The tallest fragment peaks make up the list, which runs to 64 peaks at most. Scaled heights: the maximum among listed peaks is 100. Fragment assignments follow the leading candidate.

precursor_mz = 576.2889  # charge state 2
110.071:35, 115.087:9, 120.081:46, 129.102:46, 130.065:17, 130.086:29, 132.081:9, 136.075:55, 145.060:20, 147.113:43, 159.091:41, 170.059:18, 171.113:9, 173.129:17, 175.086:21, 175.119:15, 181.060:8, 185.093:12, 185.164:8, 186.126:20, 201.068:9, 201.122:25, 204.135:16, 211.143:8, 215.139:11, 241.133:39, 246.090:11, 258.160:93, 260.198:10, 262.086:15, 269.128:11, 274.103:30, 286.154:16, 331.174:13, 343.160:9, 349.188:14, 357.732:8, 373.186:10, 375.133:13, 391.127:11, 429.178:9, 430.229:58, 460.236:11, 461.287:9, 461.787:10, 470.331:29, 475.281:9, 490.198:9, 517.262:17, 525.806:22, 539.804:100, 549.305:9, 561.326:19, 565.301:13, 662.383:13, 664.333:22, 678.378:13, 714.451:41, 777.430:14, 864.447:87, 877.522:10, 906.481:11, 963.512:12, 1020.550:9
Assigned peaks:
y1-H2O: 129.102
y1-NH3: 130.086
y1: 147.113
imm. W: 159.091
b2: 262.086
y2-H2O: 331.174
y2: 349.188
b3: 391.127
b4: 490.198
y4: 549.305
y5: 662.383
Leading candidate: M[Oxidation]NEVISLW[Oxidation]K
Assignment confidence: 0.40
Could also be: -
Precursor neutral mass: 1150.563 Da

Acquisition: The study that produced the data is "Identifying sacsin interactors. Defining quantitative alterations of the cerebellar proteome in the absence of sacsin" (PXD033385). Organisms in this study: Homo sapiens and Mus musculus. Conditions of this sample: strain: C57BL/6; material: cerebellum; genotype: wild type; extract: whole tissue lysate (8 M urea); method: Orbitrap Exploris 480. Enzymatic digestion was performed using trypsin. Fragmentation mode: HCD.